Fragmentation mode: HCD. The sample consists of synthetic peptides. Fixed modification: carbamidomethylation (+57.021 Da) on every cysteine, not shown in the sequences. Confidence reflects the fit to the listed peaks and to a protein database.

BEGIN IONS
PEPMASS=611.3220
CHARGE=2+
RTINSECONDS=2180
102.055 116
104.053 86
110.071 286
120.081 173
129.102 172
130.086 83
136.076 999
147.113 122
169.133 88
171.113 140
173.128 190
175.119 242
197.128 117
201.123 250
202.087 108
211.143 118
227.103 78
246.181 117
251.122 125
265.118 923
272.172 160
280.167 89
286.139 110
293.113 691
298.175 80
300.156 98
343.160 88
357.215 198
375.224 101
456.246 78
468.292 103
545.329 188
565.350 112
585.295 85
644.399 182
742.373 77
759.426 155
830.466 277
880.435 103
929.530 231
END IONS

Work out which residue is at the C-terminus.
Lysine, symbol K.

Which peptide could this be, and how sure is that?
YEVADVGIEVK
Conf.: near certain

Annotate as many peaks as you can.
147.11 -> y1, 246.18 -> y2, 375.22 -> y3, 545.33 -> y5, 644.40 -> y6, 759.43 -> y7, 830.47 -> y8, 929.53 -> y9, 293.11 -> b2, 129.10 -> y1-H2O, 130.09 -> y1-NH3, 357.22 -> y3-H2O, 265.12 -> a2, 171.11 -> internal VA, 286.14 -> internal VAD, 300.16 -> internal EVA, 343.16 -> internal ADVG, 102.06 -> Imm-E, 136.08 -> Imm-Y

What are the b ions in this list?
b2.

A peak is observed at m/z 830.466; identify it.
That peak, m/z 830.466, is y8: the last 8 residues (ADVGIEVK), charge 1+.